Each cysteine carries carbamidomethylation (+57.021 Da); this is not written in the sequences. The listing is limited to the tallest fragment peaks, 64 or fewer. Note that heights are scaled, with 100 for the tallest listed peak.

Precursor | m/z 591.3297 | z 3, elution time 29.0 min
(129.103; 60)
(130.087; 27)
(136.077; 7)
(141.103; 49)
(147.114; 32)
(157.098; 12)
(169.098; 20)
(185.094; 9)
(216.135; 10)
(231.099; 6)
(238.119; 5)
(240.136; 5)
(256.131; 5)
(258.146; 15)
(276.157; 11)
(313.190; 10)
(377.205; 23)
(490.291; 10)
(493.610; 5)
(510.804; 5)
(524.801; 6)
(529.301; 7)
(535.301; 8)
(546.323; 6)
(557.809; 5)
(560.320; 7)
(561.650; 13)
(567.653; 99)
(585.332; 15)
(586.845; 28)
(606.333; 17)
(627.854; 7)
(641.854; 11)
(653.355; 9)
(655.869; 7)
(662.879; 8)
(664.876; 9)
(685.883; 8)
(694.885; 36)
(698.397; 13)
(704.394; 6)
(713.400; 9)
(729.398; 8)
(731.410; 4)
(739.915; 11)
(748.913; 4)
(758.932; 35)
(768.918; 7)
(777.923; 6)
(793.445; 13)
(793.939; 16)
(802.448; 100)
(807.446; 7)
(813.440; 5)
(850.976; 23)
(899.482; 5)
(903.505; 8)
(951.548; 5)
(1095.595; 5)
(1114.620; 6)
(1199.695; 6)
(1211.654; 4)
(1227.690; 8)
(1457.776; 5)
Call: APSKSELRHLYLTEK
Confidence: 99%
PTMs: none | Calculated mass: 1770.9628 Da | Precursor mass error: +2.5 ppm | Bonds covered: 11 of 14 | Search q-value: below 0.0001 | Order not shown by the fragments: S5-E6, L7-R8, H9-L10
Fragment assignments:
(129.103; 60) = y1-H2O
(130.087; 27) = y1-NH3
(136.077; 7) = Y immonium
(141.103; 49) = a2
(147.114; 32) = y1
(157.098; 12) = internal-PS-CO
(169.098; 20) = b2
(185.094; 9) = internal-PS
(216.135; 10) = internal-SK
(231.099; 6) = internal-TE
(238.119; 5) = b3-H2O
(240.136; 5) = none
(256.131; 5) = b3
(258.146; 15) = y2-H2O
(276.157; 11) = y2
(313.190; 10) = internal-PSK
(377.205; 23) = y3
(490.291; 10) = y4
(493.610; 5) = none
(510.804; 5) = none
(524.801; 6) = none
(529.301; 7) = none
(535.301; 8) = y13+++
(546.323; 6) = none
(557.809; 5) = none
(560.320; 7) = b10++
(561.650; 13) = none
(567.653; 99) = y14+++
(585.332; 15) = precursor-H2O+++
(586.845; 28) = y9++
(606.333; 17) = none
(627.854; 7) = none
(641.854; 11) = b11++
(653.355; 9) = y5
(655.869; 7) = none
(662.879; 8) = none
(664.876; 9) = none
(685.883; 8) = y11-H2O++
(694.885; 36) = y11++
(698.397; 13) = b12++
(704.394; 6) = none
(713.400; 9) = none
(729.398; 8) = none
(731.410; 4) = none
(739.915; 11) = b13-H2O++
(748.913; 4) = b13++
(758.932; 35) = y12++
(768.918; 7) = none
(777.923; 6) = none
(793.445; 13) = y13-H2O++
(793.939; 16) = y13-NH3++
(802.448; 100) = y13++
(807.446; 7) = none
(813.440; 5) = b14++
(850.976; 23) = y14++
(899.482; 5) = none
(903.505; 8) = y7
(951.548; 5) = none
(1095.595; 5) = none
(1114.620; 6) = none
(1199.695; 6) = none
(1211.654; 4) = none
(1227.690; 8) = none
(1457.776; 5) = none

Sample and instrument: The digest was prepared with trypsin. Fragment spectra were generated by HCD and measured on Orbitrap Exploris 480.